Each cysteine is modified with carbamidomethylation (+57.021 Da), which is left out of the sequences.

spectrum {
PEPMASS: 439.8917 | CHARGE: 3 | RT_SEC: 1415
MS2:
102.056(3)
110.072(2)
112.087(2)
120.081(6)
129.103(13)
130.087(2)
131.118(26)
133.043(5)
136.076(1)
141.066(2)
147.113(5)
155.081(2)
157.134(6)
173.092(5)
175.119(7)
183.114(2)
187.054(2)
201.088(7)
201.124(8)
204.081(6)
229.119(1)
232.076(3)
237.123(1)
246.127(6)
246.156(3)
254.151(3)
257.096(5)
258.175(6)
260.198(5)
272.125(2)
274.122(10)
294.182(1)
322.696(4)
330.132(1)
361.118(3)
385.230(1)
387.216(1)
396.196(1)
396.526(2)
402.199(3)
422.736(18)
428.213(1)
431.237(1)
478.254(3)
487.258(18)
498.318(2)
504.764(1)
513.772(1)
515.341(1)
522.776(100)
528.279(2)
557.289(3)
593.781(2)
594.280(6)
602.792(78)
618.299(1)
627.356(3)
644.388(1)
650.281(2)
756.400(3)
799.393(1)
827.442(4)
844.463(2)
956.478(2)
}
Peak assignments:
- 175.119: y1
- 246.156: y2
- 515.341: y4
- 258.175: y4^2+
- 644.388: y5
- 322.696: y5^2+
- 387.216: y6^2+
- 844.463: y7
- 422.736: y7^2+
- 487.258: y8^2+
- 522.776: y9^2+
- 602.792: y10^2+
- 402.199: y10^3+
- 274.122: b2
- 385.230: y3-NH3
- 498.318: y4-NH3
- 627.356: y5-NH3
- 756.400: y6-NH3
- 827.442: y7-NH3
- 956.478: y8-NH3
- 478.254: y8-H2O^2+
- 513.772: y9-H2O^2+
- 593.781: y10-H2O^2+
- 594.280: y10-NH3^2+
- 246.127: a2
- 173.092: internal AE-CO
- 201.088: internal AE
- 204.081: internal CA-CO
- 232.076: internal CA
- 272.125: internal AEA
- 330.132: internal EAE
- 361.118: internal CAE
- 528.279: internal EELR
- 102.056: imm(E)
- 112.087: imm(R-NH3)
- 133.043: imm(C(cam))
Leading candidate: LCAEAEELRAR
Est. probability: 99%
Modified residues: only the fixed ones; Share of listed intensity explained: 75%; Bond coverage: 9 of 10; Protein match: Myosin-9 (MYH9, P35579); Residues: 895-905; Species: Homo sapiens; Precursor neutral mass: 1316.653 Da

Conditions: In terms of species, the sample is from Homo sapiens. Sample conditions: strain: HUVEC; material: endothelial cell lysate immunoprecipitate; treatment: VEGF; time: 60 min; extract: control IP (mouse IgG); method: nanoLC-MS/MS Q Exactive, label-free DDA. Fragmentation: HCD.